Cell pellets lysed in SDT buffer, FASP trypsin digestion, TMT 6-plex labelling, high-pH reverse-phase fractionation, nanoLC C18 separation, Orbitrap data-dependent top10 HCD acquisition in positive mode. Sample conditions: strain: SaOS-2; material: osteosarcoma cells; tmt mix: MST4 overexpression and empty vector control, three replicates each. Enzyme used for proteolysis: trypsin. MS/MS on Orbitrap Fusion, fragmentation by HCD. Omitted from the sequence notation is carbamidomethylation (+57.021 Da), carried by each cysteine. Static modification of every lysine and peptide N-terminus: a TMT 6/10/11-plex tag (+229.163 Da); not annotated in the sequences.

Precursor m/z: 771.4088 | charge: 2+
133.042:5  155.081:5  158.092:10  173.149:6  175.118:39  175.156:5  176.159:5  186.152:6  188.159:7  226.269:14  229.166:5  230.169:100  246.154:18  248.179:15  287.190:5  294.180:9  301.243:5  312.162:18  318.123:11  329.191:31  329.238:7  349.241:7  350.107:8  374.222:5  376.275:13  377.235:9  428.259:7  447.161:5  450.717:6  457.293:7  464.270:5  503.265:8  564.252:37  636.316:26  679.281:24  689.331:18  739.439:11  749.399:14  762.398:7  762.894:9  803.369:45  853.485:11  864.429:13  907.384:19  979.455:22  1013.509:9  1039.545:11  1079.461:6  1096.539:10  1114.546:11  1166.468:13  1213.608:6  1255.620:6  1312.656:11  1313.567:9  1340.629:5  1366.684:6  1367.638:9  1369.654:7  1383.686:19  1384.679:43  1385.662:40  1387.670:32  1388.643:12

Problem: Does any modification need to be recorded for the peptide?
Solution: Negative.

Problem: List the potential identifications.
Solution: GSEGENPLTVPGR
How sure: very high, 99%
Alternative assignments: nothing close

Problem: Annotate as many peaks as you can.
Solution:
158.092 y1-NH3+
175.118 y1+
230.169 tag ion
287.190 b1+
312.162 y3-NH3+
329.191 y3+
374.222 b2+
428.259 y4+
503.265 b3+
689.331 b5+
739.439 y7+
762.398 prec-H2O++
762.894 prec-NH3++
803.369 b6+
853.485 y8+
1013.509 b8+
1039.545 y10+
1096.539 b9-H2O+
1114.546 b9+
1213.608 b10+
1255.620 y12+